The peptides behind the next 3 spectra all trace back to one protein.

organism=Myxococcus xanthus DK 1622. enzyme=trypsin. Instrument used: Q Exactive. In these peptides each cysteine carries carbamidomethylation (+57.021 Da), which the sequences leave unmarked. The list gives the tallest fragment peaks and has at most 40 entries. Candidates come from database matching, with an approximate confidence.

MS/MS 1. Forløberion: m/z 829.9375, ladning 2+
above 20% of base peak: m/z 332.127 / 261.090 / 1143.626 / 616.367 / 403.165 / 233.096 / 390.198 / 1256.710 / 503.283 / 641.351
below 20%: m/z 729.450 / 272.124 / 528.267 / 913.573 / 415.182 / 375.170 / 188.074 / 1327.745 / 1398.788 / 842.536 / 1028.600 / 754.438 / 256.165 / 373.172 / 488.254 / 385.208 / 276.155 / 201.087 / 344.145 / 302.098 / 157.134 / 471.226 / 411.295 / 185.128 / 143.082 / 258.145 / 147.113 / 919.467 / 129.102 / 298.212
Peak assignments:
147.113  y1 +K
276.155  y2 +E
390.198  y3 +N
503.283  y4 +I
616.367  y5 +L
729.450  y6 +I
842.536  y7 +L
913.573  y8 +A
1028.600  y9 +D
1143.626  y10 +N[+0.9840]
1256.710  y11 +L
1327.745  y12 +A
1398.788  y13 +A
261.090  b2 +ME
332.127  b3 +A
403.165  b4 +A
129.102  y1-H2O
258.145  y2-H2O
373.172  y3-NH3
233.096  a2
375.170  a4
143.082  AA internal
157.134  AL-CO internal
185.128  AL internal
201.087  EA internal
256.165  AAL internal
272.124  EAA internal
298.212  ALI internal
302.098  N[+0.9840]DA internal
344.145  LN[+0.9840]D internal
385.208  EAAL internal
411.295  ALIL internal
415.182  ALN[+0.9840]D internal
Candidates, best first:
* MEAALN[+0.9840]DALILINEK: 99%

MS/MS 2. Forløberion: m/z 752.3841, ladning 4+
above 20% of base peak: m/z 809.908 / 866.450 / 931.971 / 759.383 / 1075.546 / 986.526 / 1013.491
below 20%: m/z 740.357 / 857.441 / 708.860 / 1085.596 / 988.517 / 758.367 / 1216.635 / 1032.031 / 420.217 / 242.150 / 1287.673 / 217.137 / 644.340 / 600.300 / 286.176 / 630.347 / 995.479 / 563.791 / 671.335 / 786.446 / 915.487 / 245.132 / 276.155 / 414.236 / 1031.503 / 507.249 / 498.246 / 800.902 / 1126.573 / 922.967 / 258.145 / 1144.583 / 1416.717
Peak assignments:
276.155  y2 +EK
630.347  y5 +PKE
786.446  y6 +R
915.487  y7 +E
986.526  y8 +A
1085.596  y9 +V
1216.635  y10 +M
1287.673  y11 +A
644.340  y11^2
1416.717  y12 +E
708.860  y12^2
759.383  y13^2 +T
809.908  y14^2 +T
866.450  y15^2 +L
931.971  y16^2 +M
988.517  y17^2 +L
1032.031  y18^2 +S
1075.546  y19^2 +S
286.176  b3 +TAL
414.236  b4 +Q
600.300  b6 +N[+0.9840]A
671.335  b7 +A
758.367  b8 +S
857.441  b9 +V
1031.503  b11 +SS
1144.583  b12 +L
258.145  y2-H2O
800.902  y14-H2O^2
922.967  y16-H2O^2
740.357  b8-H2O
1013.491  b11-H2O
1126.573  b12-H2O
217.137  LM-CO internal
242.150  LQ internal
245.132  LM internal
Candidates, best first:
* TALQN[+0.9840]AASVSSLMLTTEAMVAERPKEEK: 95%

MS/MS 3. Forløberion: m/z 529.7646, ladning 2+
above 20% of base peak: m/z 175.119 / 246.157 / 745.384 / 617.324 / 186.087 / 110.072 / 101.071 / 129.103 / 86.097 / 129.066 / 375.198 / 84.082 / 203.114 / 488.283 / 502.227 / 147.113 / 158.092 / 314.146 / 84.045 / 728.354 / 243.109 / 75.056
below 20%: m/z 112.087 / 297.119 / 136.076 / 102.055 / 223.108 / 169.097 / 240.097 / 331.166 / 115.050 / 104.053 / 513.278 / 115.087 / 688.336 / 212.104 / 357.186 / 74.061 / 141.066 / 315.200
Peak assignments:
175.119  y1 +R
246.157  y2 +A
375.198  y3 +E
488.283  y4 +I
617.324  y5 +E
745.384  y6 +Q
129.066  b2 +AG
186.087  b3 +G
314.146  b4 +Q
357.186  y3-H2O
728.354  y6-NH3
297.119  b4-NH3
101.071  a2
158.092  a3
115.050  GG internal
243.109  GGQ internal
84.045  imm(E-H2O)
86.097  imm(L/I)
102.055  imm(E)
112.087  imm(R-NH3)
Candidates, best first:
* AGGQQEIEAR: 99%

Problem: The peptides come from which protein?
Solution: Chaperonin GroEL 2 (groEL2, Q1D2S1).

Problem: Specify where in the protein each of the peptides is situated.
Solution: MEAALNDALILINEK (210-224), AGGQQEIEAR (335-344), TALQNAASVSSLMLTTEAMVAERPKEEK (500-527).

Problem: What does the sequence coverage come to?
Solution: Covered: 53 of 549 residues = 10%.